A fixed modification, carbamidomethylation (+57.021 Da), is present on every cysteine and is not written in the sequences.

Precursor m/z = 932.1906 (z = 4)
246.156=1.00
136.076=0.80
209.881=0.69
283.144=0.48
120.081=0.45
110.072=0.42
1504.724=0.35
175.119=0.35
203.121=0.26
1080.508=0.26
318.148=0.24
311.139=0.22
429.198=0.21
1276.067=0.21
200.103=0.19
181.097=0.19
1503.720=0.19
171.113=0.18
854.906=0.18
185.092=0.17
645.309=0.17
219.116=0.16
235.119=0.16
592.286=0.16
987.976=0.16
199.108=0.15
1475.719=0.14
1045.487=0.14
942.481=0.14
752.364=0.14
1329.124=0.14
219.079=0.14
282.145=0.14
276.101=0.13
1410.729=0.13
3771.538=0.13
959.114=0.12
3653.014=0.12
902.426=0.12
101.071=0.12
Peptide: YFPTTELAQIGDETADGIYHPTEFSPLSHFDAR (0.90)
Modified residues: none
Molecular formula: C169H241N41O55
Precursor error: +0.3 ppm
Intensity explained: 63%
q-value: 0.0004
Protein: AMP nucleosidase (amn, P0AE13)
Residues: 145-177
Organism: Escherichia coli
Measured neutral mass: 3724.733 Da
Ion assignments: 101.071 is Q immonium | 110.072 is H immonium | 120.081 is F immonium | 136.076 is Y immonium | 171.113 is internal-IG | 175.119 is y1 | 181.097 is y3++ | 185.092 is internal-SP | 199.108 is internal-PT | 200.103 is internal-AQ | 235.119 is internal-HP | 246.156 is y2 | 283.144 is a2 | 311.139 is b2 | 429.198 is internal-PTTE | 645.309 is y5 | 752.364 is y13++ | 902.426 is y15++ | 942.481 is y8 | 1080.508 is y19++ | 1329.124 is y24-H2O++ | 1503.720 is y13

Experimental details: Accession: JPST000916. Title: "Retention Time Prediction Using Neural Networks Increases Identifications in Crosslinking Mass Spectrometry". Organism of origin: Escherichia coli. The sample: strain: K-12 BW25113; material: cell lysate (soluble high molecular weight proteome); treatment: crosslinked with disuccinimidyl suberate; extract: SEC fractions pooled, SCX and hSAX fractionation; fraction: SCX 18, hSAX 10. The digest was prepared with trypsin. The data come from Q Exactive.